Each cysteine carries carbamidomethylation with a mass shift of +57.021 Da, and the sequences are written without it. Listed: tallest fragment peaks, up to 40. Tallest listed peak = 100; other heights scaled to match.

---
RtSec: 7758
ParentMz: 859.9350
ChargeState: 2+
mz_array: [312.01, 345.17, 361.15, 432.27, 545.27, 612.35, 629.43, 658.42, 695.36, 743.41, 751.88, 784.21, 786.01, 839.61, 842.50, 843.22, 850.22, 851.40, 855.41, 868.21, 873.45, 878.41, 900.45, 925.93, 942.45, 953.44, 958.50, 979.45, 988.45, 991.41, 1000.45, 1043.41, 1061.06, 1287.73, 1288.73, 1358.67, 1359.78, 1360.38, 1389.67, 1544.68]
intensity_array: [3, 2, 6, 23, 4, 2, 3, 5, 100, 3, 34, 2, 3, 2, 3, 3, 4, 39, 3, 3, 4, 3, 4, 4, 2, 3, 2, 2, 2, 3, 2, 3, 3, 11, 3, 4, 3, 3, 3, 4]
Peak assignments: 361.15 y3 +SVR, 432.27 y4 +A, 545.27 y5 +I, 658.42 y6 +L, 900.45 y8 +NQ, 1389.67 y13, 695.36 y13^2+, 751.88 y14^2+ +L, 1287.73 b12, 1358.67 b13 +A, 1544.68 b15 +SV, 312.01 b3-H2O, 1043.41 b10-H2O, 1288.73 b12 isotope, 1359.78 b13 isotope
Peptide matches:
  TDLPGGDYNQLIASVR 99%
PTMs: none
Intensity explained: 66%

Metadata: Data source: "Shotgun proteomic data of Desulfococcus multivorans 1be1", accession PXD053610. Species of origin: Desulfococcus multivorans DSM 2059. Conditions of this sample: strain: 1be1 (DSM 2059); material: cells; extract: whole-cell lysate, tryptic digest (soluble proteins, shotgun). Digested with trypsin. Data acquired on Bruker Daltonics amaZon series. Expect fragment mass errors of up to 0.5 m/z.